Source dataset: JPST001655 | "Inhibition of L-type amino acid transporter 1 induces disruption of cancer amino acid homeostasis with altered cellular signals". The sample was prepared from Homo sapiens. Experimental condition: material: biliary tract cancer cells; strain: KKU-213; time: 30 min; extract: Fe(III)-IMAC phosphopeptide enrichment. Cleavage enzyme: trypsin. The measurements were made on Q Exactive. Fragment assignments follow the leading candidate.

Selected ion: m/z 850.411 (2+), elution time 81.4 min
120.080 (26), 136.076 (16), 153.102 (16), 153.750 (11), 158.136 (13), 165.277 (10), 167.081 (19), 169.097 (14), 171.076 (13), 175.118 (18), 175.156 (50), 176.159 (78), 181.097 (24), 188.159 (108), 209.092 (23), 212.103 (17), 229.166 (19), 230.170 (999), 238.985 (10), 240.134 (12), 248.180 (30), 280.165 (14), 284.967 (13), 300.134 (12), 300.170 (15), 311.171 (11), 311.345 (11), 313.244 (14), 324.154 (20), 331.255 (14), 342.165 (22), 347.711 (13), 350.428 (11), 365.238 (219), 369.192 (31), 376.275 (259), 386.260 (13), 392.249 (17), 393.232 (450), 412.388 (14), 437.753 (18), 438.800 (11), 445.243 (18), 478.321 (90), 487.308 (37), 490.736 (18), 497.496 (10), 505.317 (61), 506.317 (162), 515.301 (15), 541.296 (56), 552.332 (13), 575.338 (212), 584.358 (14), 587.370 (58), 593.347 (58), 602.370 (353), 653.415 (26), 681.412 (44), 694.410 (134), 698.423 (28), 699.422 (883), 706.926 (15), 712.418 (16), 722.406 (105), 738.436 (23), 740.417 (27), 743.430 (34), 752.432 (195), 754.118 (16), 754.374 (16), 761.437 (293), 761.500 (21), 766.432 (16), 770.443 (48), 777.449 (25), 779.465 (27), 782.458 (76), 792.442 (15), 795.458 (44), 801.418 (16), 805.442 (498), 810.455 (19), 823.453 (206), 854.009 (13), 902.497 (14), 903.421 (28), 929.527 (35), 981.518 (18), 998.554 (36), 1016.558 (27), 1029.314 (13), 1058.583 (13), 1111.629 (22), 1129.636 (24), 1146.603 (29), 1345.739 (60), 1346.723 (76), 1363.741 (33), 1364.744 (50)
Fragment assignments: Imm-F (120.080), Imm-Y (136.076), tag ion (230.170), internal-PPE (324.154), a1+ (365.238), y1+ (376.275), b1+ (393.232), a2+ (478.321), y2-H2O+ (487.308), y2+ (505.317), b2+ (506.317), b3-H3PO4+ (575.338), y3-H2O+ (584.358), y3+ (602.370), y4-H2O+ (681.412), y4+ (699.422), b4-H3PO4+ (722.406), y5-H3PO4+ (782.458), precursor-H3PO4++ (801.418), b5-H3PO4+ (903.421), y6-H3PO4+ (929.527)
Call: (tmt)-YLS(ph)FT(ph)PPEK(tmt)
Est. probability: 99%
PTMs: a TMT 6/10/11-plex tag on the N-terminus, phosphorylation on S3, phosphorylation on T5 and a TMT 6/10/11-plex tag on K9; Molecular formula: C68[13C]8H118N12[15N]2O25P2; Theoretical neutral mass: 1698.8077 Da; Bonds covered: 6 of 8; Species: Homo sapiens